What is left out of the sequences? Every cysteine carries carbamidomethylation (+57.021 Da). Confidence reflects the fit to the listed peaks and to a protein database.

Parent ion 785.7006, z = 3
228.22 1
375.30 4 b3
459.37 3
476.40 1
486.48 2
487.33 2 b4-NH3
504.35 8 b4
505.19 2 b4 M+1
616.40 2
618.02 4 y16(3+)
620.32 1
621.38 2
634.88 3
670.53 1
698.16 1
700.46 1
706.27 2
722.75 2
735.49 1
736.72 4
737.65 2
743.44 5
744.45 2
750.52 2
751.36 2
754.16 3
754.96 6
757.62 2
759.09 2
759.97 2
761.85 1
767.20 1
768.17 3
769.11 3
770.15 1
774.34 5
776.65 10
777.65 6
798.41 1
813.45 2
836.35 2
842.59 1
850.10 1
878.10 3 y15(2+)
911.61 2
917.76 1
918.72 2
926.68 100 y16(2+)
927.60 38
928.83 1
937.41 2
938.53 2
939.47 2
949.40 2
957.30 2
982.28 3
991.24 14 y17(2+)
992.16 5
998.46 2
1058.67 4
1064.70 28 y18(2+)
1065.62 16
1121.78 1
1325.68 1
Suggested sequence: LNFEPGGRPEGEDDYYLQQK - 0.90
PTMs: none | Chemical formula: C104H151N27O36 | Monoisotopic mass: 2354.0815 Da | Precursor error: -0.7 ppm | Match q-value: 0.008 | Precursor neutral mass: 2354.080 Da | Order taken from the database: L1-N2, G6-K20

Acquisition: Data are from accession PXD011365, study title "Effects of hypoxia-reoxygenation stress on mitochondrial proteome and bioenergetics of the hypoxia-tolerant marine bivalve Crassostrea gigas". Sample from Magallana gigas. Sample details: material: gill mitochondria; extract: phosphoprotein-enriched mitochondrial proteins. The protease here was trypsin. Precursors were fragmented using CID. MS2 resolution: low (0.5 m/z tolerance).